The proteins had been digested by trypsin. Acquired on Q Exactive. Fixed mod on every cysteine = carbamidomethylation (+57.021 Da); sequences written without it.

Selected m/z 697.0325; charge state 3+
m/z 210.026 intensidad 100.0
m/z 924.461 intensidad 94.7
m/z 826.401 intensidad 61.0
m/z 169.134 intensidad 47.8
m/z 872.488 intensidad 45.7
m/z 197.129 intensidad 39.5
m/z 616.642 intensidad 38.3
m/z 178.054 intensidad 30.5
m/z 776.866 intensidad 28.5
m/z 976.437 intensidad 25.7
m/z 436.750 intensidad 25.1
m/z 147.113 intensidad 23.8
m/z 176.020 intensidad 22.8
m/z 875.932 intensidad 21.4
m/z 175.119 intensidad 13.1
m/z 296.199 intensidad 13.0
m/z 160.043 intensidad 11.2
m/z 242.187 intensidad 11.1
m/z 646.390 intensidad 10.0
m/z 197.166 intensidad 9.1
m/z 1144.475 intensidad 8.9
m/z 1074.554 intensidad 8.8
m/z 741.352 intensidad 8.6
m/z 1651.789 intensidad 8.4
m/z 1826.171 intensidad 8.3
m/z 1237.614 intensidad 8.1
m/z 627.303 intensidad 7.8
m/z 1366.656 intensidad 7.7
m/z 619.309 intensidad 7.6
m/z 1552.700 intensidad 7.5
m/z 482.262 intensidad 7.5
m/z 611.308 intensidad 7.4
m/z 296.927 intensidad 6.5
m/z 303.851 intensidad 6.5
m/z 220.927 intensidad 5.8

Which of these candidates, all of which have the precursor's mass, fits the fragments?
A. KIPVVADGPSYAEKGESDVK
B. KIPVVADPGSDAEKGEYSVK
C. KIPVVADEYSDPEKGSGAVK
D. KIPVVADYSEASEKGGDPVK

C: KIPVVADEYSDPEKGSGAVK. Matches among the b and y ions: 10 for A, 10 for B, 15 for C and 10 for D.

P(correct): 0.99
Peak identities: 147.113 = y1, 646.390 = y7, 872.488 = y9, 436.750 = y9^2, 1074.554 = y11, 1237.614 = y12, 619.309 = y12^2, 1366.656 = y13, 741.352 = y14^2, 776.866 = y15^2, 1651.789 = y16, 826.401 = y16^2, 875.932 = y17^2, 924.461 = y18^2, 616.642 = y18^3, 242.187 = b2, 296.199 = b6-17^2, 169.134 = internal PV-28, 197.129 = internal PV, 482.262 = internal PVVAD, 611.308 = internal PVVADE